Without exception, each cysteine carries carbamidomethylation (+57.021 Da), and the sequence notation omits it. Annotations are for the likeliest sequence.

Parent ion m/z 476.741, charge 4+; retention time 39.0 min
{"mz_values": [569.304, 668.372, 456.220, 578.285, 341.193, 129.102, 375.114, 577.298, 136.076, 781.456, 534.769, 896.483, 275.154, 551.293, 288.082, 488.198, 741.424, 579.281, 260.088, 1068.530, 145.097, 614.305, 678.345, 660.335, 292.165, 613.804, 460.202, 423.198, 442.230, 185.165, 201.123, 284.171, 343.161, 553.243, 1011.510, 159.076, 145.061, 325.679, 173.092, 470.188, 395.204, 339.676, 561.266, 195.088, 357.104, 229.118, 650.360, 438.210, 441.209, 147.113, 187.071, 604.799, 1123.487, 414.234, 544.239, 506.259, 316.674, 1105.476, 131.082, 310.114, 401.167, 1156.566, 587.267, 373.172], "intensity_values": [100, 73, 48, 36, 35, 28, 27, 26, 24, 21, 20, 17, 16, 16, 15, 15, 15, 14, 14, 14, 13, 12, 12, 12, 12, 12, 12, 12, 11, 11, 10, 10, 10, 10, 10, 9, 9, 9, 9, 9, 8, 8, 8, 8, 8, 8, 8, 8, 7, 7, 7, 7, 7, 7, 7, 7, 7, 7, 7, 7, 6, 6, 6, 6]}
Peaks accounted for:
- 147.113: y1+
- 284.171: y2+
- 341.193: y3+
- 456.220: y4+
- 569.304: y5+
- 668.372: y6+
- 781.456: y7+
- 896.483: y8+
- 1011.510: y9+
- 506.259: y9++
- 1068.530: y10+
- 534.769: y10++
- 578.285: y11++
- 613.804: y12++
- 292.165: b2+
- 577.298: b5+
- 678.345: b6+
- 339.676: b6++
- 1123.487: b11+
- 129.102: y1-H2O+
- 438.210: y4-H2O+
- 551.293: y5-H2O+
- 650.360: y6-H2O+
- 604.799: y12-H2O++
- 660.335: b6-H2O+
- 1105.476: b11-H2O+
- 553.243: b11-H2O++
- 131.082: int AS-CO
- 145.061: int SG
- 145.097: int TA-CO
- 159.076: int AS
- 173.092: int TA
- 187.071: int GE
- 195.088: int GH
- 201.123: int VT
- 229.118: int EV
- 260.088: int SGD
- 288.082: int GDD
- 310.114: int DGH
- 375.114: int SGDD
- 401.167: int GDDL
- 414.234: int KGEV
- 423.198: int IDGH
- 136.076: immonium Y
- 614.305: y12++ isotope
Top candidate: YKGEVTASGDDLVIDGHK
Probability correct: 0.99
Formula: C82H130N22O30
Share of listed intensity explained: 81%
Cleavages seen: 14 of 17
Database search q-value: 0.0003
Source protein: Glyceraldehyde-3-phosphate dehydrogenase (TDH3, Q5ADM7)
Observed mass: 1902.935 Da
Order not fixed by the main ion series: Y1-K2, G3-V5

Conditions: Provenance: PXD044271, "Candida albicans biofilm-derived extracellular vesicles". Sample: Candida albicans. Experimental condition: strain: SC5314; material: biofilm-derived extracellular vesicles; medium: RPMI 1640 with HEPES; time: 48 h biofilm growth. The sample was digested using trypsin. The experiment used Q Exactive HF as its mass spectrometer.